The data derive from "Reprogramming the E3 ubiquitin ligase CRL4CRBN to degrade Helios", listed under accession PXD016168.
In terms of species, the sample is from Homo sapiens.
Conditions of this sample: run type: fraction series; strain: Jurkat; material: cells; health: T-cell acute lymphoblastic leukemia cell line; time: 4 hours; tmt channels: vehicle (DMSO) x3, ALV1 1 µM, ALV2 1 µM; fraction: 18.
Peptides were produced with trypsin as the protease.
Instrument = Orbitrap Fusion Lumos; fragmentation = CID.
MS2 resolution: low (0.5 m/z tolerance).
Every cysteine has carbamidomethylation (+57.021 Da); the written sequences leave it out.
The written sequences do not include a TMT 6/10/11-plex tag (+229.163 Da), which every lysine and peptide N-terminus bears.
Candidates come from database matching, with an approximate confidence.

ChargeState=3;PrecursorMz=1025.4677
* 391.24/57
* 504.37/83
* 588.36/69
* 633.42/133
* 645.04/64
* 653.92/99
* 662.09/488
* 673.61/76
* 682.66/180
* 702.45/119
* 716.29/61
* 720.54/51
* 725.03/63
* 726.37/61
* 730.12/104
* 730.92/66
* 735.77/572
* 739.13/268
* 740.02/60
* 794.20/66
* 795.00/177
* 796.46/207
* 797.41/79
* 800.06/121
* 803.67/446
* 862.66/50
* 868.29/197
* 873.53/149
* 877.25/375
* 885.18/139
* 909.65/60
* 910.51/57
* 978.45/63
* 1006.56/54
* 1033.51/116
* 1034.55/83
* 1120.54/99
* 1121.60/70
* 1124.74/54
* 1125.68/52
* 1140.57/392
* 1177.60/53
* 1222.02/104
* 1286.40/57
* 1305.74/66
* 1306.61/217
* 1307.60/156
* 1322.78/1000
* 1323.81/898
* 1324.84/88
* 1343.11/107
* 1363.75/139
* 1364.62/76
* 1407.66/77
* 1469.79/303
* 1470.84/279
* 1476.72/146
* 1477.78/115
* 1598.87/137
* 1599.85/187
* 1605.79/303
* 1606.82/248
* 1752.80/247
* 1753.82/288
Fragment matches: 391.24 -> y3+, 504.37 -> y4+, 588.36 -> b3+, 633.42 -> y5+, 653.92 -> b10++, 662.09 -> y11++, 702.45 -> b4+, 726.37 -> y12-H2O++, 730.12 -> b12-H2O++, 735.77 -> y12++, 739.13 -> b12++, 796.46 -> y6+, 797.41 -> y6+ iso1, 800.06 -> y13++, 803.67 -> b13++, 873.53 -> b6+, 877.25 -> b14++, 885.18 -> y15++, 909.65 -> y7+, 1006.56 -> y8-NH3+, 1033.51 -> b7+, 1034.55 -> b7+ iso1, 1120.54 -> b8+, 1121.60 -> b8+ iso1, 1124.74 -> y9+, 1177.60 -> b9+, 1222.02 -> b20++, 1286.40 -> b21++, 1305.74 -> y11-NH3+, 1306.61 -> b10+, 1307.60 -> b10+ iso1, 1322.78 -> y11+, 1323.81 -> y11+ iso1, 1363.75 -> b11+, 1364.62 -> b11+ iso1, 1469.79 -> y12+, 1470.84 -> y12+ iso1, 1476.72 -> b12+, 1477.78 -> b12+ iso1, 1598.87 -> y13+, 1605.79 -> b13+, 1606.82 -> b13+ iso1, 1752.80 -> b14+, 1753.82 -> b14+ iso1
Matches:
* NDENGNCSGEGIEFPTTNLYELESR	0.99
Mods: only the fixed ones | Monoisotopic mass: 3073.3774 Da | Explained intensity: 81% | Cleavages seen: 17 of 24 | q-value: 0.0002 | Protein: Ubiquitin carboxyl-terminal hydrolase 24 (USP24, Q9UPU5) | Organism: Homo sapiens | Measured neutral mass: 3073.381 Da | Order taken from the database: N1-E3, G5-N6, P15-T16, T17-N18, E23-R25